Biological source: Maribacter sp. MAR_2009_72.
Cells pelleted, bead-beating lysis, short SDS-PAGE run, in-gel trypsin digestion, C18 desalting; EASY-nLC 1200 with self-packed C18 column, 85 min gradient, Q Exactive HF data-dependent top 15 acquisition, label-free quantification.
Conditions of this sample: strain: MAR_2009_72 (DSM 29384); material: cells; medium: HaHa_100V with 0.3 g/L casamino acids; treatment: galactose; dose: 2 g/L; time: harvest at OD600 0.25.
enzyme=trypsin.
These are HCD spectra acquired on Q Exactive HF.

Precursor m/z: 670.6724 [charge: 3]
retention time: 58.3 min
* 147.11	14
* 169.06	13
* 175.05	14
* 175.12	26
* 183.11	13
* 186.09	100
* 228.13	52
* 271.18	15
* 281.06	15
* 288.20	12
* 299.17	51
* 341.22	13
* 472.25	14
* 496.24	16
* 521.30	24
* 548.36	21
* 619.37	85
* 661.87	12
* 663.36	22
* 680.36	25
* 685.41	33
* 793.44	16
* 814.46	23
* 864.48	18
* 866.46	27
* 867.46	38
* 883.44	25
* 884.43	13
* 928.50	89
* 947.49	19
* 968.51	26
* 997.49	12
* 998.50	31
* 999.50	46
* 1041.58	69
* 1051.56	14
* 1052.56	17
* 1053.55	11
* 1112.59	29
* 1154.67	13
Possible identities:
#1 LSAGITGNQDGLGYGNFVAR	tentative
Neutral mass: 2008.995 Da
Peak identities:
* 147.11	14 (none)
* 169.06	13 (none)
* 175.05	14 (none)
* 175.12	26 (y1)
* 183.11	13 (b2-H2O)
* 186.09	100 (none)
* 228.13	52 (none)
* 271.18	15 (none)
* 281.06	15 (none)
* 288.20	12 (none)
* 299.17	51 (none)
* 341.22	13 (none)
* 472.25	14 (none)
* 496.24	16 (none)
* 521.30	24 (none)
* 548.36	21 (none)
* 619.37	85 (none)
* 661.87	12 (none)
* 663.36	22 (y6)
* 680.36	25 (none)
* 685.41	33 (none)
* 793.44	16 (none)
* 814.46	23 (none)
* 864.48	18 (none)
* 866.46	27 (none)
* 867.46	38 (none)
* 883.44	25 (y8)
* 884.43	13 (none)
* 928.50	89 (none)
* 947.49	19 (none)
* 968.51	26 (none)
* 997.49	12 (none)
* 998.50	31 (none)
* 999.50	46 (none)
* 1041.58	69 (none)
* 1051.56	14 (none)
* 1052.56	17 (none)
* 1053.55	11 (y10)
* 1112.59	29 (none)
* 1154.67	13 (none)